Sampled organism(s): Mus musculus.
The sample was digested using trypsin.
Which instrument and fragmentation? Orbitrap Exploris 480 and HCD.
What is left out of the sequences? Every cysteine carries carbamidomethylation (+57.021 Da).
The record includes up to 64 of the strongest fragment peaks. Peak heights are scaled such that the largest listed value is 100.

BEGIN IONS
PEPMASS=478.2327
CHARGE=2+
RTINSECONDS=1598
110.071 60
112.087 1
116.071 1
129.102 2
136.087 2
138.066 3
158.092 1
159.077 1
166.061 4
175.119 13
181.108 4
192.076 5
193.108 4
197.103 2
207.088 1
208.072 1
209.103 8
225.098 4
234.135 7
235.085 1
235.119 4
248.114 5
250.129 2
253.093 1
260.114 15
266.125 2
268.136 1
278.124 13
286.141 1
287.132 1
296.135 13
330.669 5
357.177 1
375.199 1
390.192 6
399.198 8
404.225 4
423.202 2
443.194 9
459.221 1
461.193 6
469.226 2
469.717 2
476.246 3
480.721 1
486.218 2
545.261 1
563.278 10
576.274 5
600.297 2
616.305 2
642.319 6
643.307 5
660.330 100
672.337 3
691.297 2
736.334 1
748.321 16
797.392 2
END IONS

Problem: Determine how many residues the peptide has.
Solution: A total of 9 residues.

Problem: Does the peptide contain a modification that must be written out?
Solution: No reportable modification.

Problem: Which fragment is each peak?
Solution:
m/z 175.119: y1 +R
m/z 375.199: y3 +AE
m/z 476.246: y4 +T
m/z 563.278: y5 +S
m/z 660.330: y6 +P
m/z 330.669: y6²⁺
m/z 797.392: y7 +H
m/z 399.198: y7²⁺
m/z 159.077: b2 +AS
m/z 296.135: b3 +H
m/z 158.092: y1-NH3
m/z 287.132: y2-NH3
m/z 459.221: y4-NH3
m/z 642.319: y6-H2O
m/z 643.307: y6-NH3
m/z 390.192: y7-H2O²⁺
m/z 278.124: b3-H2O
m/z 469.226: parent-H2O²⁺
m/z 469.717: parent-NH3²⁺
m/z 197.103: int. SH-CO
m/z 207.088: int. SH-H2O
m/z 225.098: int. SH
m/z 235.119: int. HP
m/z 286.141: int. PST
m/z 357.177: int. PSTA
m/z 486.218: int. PSTAE
m/z 110.071: immonium H
m/z 112.087: immonium R-NH3

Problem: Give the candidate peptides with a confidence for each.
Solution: ASHPSTAER
Posterior probability: 99%
Close rivals: none in contention

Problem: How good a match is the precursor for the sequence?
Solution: Theoretical m/z 478.2332; mass error -1.1 ppm.